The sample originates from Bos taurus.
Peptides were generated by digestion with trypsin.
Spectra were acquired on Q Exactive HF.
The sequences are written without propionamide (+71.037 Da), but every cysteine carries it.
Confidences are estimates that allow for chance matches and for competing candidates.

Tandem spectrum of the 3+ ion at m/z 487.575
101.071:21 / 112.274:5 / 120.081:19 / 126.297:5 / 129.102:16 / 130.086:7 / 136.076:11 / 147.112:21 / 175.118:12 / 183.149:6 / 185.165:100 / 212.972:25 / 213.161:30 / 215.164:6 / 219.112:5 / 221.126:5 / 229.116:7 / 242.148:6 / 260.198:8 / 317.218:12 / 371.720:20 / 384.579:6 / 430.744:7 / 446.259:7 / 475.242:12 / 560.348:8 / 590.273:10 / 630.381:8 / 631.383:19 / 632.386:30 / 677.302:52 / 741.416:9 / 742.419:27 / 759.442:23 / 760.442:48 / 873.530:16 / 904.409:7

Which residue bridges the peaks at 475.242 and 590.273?
The gap is 115.031, which matches aspartate (D), residue mass 115.027.

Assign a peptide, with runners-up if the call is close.
LVTDQNISDNWR
How sure: 0.99

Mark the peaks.
175.118 [y1]; 475.242 [y3]; 590.273 [y4]; 677.302 [y5]; 213.161 [b2]; 185.165 [a2]; 101.071 [Imm-Q]

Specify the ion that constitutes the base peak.
The m/z 185.165 peak is a2, meaning the first 2 residues (LV), charge 1+, minus CO.

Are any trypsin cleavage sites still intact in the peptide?
Missed cleavages: none.